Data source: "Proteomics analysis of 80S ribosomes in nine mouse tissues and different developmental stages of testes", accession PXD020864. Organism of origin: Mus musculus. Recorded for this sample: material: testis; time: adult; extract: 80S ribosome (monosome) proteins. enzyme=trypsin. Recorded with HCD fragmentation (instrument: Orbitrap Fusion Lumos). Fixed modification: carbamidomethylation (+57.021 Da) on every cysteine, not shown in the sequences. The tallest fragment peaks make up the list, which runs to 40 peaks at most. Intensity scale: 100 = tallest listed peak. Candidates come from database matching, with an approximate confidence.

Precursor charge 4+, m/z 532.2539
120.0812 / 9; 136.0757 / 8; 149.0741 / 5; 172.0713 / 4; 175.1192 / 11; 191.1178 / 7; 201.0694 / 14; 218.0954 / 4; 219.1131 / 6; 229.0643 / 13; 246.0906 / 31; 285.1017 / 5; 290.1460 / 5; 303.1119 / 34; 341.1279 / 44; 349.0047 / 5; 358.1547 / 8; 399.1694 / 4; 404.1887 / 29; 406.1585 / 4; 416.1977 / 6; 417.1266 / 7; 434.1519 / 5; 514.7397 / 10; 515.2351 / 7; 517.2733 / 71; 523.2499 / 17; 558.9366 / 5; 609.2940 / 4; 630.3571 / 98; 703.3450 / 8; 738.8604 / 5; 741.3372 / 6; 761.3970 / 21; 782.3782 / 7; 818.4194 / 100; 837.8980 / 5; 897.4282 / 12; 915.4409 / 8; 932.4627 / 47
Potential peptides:
1) FASEQSAGLLDHEDGISHGR 0.90
Chemical formula: C89H136N28O33 | Precursor mass error: +1.9 ppm | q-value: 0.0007 | Protein: Testis specific basic protein (Tsbp1, Q3V0M8) | Protein's organism: Mus musculus | Observed mass: 2124.986 Da | Order not fixed by the main ion series: F1-A2, S3-Q5, G8-G19
Fragment ions: 120.0812 Imm-F | 175.1192 y_1 | 191.1178 a_2 | 219.1131 b_2 | 703.3450 y_13++ | 738.8604 y_14++ | 782.3782 y_15++ | 837.8980 y_16-NH3++
Another precursor seems to contribute: MNGMLLNDR, charge 2, m/z 532.25; its peaks: 246.0906 b_2 | 290.1460 y_2 | 303.1119 b_3 | 404.1887 y_3 | 434.1519 b_4 | 517.2733 y_4 | 630.3571 y_5 | 761.3970 y_6 | 818.4194 y_7 | 932.4627 y_8